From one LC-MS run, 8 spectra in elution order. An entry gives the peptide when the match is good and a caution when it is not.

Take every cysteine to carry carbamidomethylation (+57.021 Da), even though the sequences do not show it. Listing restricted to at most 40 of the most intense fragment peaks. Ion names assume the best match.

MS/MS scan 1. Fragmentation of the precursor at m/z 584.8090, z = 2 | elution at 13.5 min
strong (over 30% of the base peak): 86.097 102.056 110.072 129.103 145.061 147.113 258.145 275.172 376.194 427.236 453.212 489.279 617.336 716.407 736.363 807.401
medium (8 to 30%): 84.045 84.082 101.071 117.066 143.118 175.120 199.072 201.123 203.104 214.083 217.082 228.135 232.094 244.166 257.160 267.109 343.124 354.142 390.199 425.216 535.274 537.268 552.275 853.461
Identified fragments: {"y1+ +R": 175.120, "y4+ +GGS": 376.194, "y5+ +L": 489.279, "y6+ +Q": 617.336, "y7+ +V": 716.407, "y8+ +H": 853.461, "y8++": 427.236, "y10++ +SE": 535.274, "b4+": 453.212, "b5+ +V": 552.275, "a4+": 425.216, "internal SE-H2O": 199.072, "internal SE": 217.082, "internal VQ": 228.135, "internal EH": 267.109, "internal SEH": 354.142, "immonium E-H2O": 84.045, "immonium L/I": 86.097, "immonium Q": 101.071, "immonium E": 102.056, "immonium H": 110.072}
Putative peptide: VSEHVQLGGSR (near certain, 99%)
Elemental formula: C48H81N17O17
Precursor mass error: +3.3 ppm
Explained intensity: 59%
Observed mass: 1167.603 Da
Further peaks fit a co-eluting peptide: SGSEAAQFDQK (2+, m/z 584.27): b2+ 145.061, y1+ 147.113, b3+ 232.094, y2+ 275.172, y3+ 390.199, y4+ 537.268, y6+ 736.363, y7+ 807.401

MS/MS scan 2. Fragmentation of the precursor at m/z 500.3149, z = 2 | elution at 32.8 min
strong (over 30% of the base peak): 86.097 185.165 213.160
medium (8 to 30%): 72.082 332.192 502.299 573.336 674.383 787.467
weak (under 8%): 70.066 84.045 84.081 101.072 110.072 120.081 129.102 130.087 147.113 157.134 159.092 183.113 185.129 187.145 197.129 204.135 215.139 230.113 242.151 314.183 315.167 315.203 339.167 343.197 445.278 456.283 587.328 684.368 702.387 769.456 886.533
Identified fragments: {"y1+ +K": 147.113, "y2+ +G": 204.135, "y3+ +Q": 332.192, "y4+ +L": 445.278, "y5+ +G": 502.299, "y6+ +A": 573.336, "y7+ +T": 674.383, "y8+ +L": 787.467, "y9+ +V": 886.533, "b2+ +IV": 213.160, "y1-H2O+": 129.102, "y1-NH3+": 130.087, "y3-H2O+": 314.183, "y3-NH3+": 315.167, "y8-H2O+": 769.456, "a2+": 185.165, "internal LT-CO": 187.145, "internal LT-H2O": 197.129, "internal LT": 215.139, "internal TAG": 230.113, "internal LQ": 242.151, "internal LTAG": 343.197, "immonium V": 72.082, "immonium Q-NH3": 84.045, "immonium K-NH3": 84.081, "immonium L/I": 86.097, "immonium Q": 101.072}
Putative peptide: IVLTAGLQGK (near certain, 99%)
Elemental formula: C45H82N12O13
Precursor mass error: +2.8 ppm
Explained intensity: 89%
Observed mass: 998.615 Da

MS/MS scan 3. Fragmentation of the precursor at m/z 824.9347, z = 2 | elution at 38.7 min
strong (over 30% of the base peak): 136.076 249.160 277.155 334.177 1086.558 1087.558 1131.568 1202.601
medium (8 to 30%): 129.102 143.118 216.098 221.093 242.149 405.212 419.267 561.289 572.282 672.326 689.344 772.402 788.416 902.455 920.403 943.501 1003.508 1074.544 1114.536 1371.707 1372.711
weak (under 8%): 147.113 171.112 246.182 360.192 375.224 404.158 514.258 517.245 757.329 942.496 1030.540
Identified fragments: {"y1+ +K": 147.113, "y2+ +V": 246.182, "y3+ +E": 375.224, "y5+ +GE": 561.289, "y6+ +Q": 689.344, "y7+ +V": 788.416, "y8+ +N": 902.455, "y9+ +T": 1003.508, "y10+ +A": 1074.544, "y11+ +G": 1131.568, "y12+ +A": 1202.601, "y14+ +GI": 1372.711, "b2+ +LY": 277.155, "b3+ +G": 334.177, "y1-H2O+": 129.102, "y6-NH3+": 672.326, "y11-NH3+": 1114.536, "a2+": 249.160, "internal GI-CO": 143.118, "internal GI": 171.112, "internal TN": 216.098, "internal YG": 221.093, "internal GIA": 242.149, "internal YGIA": 405.212, "immonium Y": 136.076}
Putative peptide: LYGIAGATNVQGEEVK (near certain, 99%)
Elemental formula: C72H117N19O25
Precursor mass error: +4.9 ppm
Explained intensity: 75%
Observed mass: 1647.855 Da

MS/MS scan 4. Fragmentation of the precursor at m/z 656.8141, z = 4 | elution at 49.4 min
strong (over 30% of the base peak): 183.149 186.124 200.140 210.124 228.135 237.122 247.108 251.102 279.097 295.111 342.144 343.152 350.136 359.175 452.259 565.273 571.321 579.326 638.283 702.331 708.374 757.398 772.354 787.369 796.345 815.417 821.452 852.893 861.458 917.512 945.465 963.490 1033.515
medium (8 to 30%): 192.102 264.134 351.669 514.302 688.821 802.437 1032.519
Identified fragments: {"y4+": 514.302, "y5+ +G": 571.321, "y6+ +W": 757.398, "y8+ +GM": 945.465, "b6+": 787.369, "y12-H2O++": 688.821}
Putative peptide: FHHEHVVVMNSQFSGMWGPEIR (toss-up, 60%) / other (toss-up, 40%)
Observed mass: 2623.227 Da

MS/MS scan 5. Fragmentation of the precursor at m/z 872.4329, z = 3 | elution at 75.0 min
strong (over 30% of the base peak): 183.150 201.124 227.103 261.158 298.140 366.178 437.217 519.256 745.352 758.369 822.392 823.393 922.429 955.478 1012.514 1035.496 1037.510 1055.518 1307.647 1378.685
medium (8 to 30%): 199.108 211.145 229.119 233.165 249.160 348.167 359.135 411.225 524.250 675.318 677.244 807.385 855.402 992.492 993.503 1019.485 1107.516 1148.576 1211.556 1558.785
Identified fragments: {"y4+": 519.256, "y6+ +PE": 745.352, "y8+ +PL": 955.478, "y9+ +G": 1012.514, "b2+ +FL": 261.158, "a2+": 233.165}
Putative peptide: FLLQQNNFSADDPLGPLPEGWEK (toss-up, 60%) / other (toss-up, 40%)
Observed mass: 2614.277 Da
Further peaks fit a co-eluting peptide: DLHASLDAVFGGNWNK (2+, m/z 872.43): b2+ 229.119, b3+ 366.178, b4+ 437.217, b5+ 524.250, y6+ 675.318, y7+ 822.392, b8+ 823.393, y9+ 992.492, y10+ 1107.516, y12+ 1307.647

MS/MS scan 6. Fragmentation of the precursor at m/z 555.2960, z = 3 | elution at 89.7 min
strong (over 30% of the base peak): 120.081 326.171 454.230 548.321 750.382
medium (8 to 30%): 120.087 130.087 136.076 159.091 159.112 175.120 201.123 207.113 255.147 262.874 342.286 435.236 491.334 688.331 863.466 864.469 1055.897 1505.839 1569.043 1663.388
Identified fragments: {"y1+ +R": 175.120, "y3+ +YP": 435.236, "y4+ +I": 548.321, "y6+ +SD": 750.382, "y7+ +L": 863.466, "b6+": 688.331, "y2-NH3+": 255.147, "a2+": 207.113, "internal LS": 201.123, "internal PLD": 326.171, "internal PLDQ": 454.230, "immonium F": 120.081, "immonium Y": 136.076, "y7+ isotope": 864.469}
Putative peptide: FSPLDQILSDIYPR (very likely, 90%)
Elemental formula: C77H118N18O23
Precursor mass error: +2.7 ppm
Explained intensity: 75%
Observed mass: 1662.866 Da

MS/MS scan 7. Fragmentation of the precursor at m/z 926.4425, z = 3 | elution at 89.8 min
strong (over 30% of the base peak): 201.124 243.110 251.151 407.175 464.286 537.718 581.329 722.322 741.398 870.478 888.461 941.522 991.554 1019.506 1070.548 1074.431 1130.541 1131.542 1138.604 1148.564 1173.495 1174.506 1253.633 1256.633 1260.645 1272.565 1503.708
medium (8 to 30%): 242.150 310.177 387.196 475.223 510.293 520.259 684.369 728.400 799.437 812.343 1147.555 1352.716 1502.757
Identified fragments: {"y2+ +YK": 310.177, "y4+ +SI": 510.293, "y5+ +A": 581.329, "y6+ +F": 728.400, "y7+ +A": 799.437, "y8+ +A": 870.478, "y10+ +EA": 1070.548, "y11+ +W": 1256.633, "b3+ +VFC": 407.175, "b4+ +L": 520.259}
Putative peptide: VFCLLGDGESAEGSVWEAAAFASIYK (very likely, 90%)
Elemental formula: C126H185N29O40S
Precursor mass error: +0.1 ppm
Explained intensity: 21%
Observed mass: 2776.306 Da

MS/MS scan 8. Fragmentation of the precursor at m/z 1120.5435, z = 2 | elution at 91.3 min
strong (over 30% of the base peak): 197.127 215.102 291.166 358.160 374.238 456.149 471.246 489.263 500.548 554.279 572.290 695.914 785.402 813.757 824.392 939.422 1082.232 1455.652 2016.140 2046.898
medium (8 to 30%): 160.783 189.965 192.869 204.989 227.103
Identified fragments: {"y3+ +NLK": 374.238, "y4+ +D": 489.263, "y7+ +GDY": 824.392, "y8+ +D": 939.422, "y12+": 1455.652, "b3+ +[Acetyl]-TVD": 358.160, "b4+ +L": 471.246, "b5+ +T": 572.290, "b7+ +NV": 785.402, "b5-H2O+": 554.279, "internal VD": 215.102}
Putative peptide: [Acetyl]-TVDLTNVFQQIDGDYDNLK (very likely, 90%)
Elemental formula: C98H150N24O36
Precursor mass error: +3.6 ppm
Explained intensity: 56%
Observed mass: 2239.072 Da

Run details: Enzymatic digestion was performed using trypsin. Fragmentation | HCD.